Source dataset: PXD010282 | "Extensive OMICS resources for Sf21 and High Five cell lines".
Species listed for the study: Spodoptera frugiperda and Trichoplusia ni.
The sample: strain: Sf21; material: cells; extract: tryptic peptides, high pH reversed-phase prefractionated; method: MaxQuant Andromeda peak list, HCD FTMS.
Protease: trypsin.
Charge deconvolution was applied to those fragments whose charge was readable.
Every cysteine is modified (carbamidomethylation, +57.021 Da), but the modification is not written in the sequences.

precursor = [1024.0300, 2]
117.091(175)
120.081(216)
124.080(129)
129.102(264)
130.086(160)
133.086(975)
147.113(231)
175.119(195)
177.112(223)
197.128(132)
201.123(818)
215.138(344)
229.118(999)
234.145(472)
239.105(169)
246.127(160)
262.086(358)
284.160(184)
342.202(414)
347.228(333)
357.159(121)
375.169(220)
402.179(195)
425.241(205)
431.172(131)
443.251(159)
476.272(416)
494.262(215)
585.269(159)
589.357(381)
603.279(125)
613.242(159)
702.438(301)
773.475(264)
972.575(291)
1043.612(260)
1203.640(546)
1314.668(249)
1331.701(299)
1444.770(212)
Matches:
1. DIITCLQCAAQALLELSK	firm
Error: -1.7 ppm; Bonds covered: 15 of 17; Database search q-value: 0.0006; Residues the ladder does not order: D1-I2, A10-Q11
Peak labels: 129.10 -> y1-H2O | 130.09 -> y1-NH3 | 147.11 -> y1 | 197.13 -> internal IT-H2O | 201.12 -> a2 | 215.14 -> internal IT | 229.12 -> b2 | 234.15 -> y2 | 262.09 -> internal TC | 342.20 -> b3 | 347.23 -> y3 | 357.16 -> internal ITC-H2O | 375.17 -> internal ITC | 402.18 -> internal CLQ | 425.24 -> b4-H2O | 431.17 -> internal QCAA | 443.25 -> b4 | 476.27 -> y4 | 585.27 -> b5-H2O | 589.36 -> y5 | 603.28 -> b5 | 702.44 -> y6 | 773.48 -> y7 | 972.58 -> y9 | 1043.61 -> y10 | 1203.64 -> y11 | 1314.67 -> y12-NH3 | 1331.70 -> y12 | 1444.77 -> y13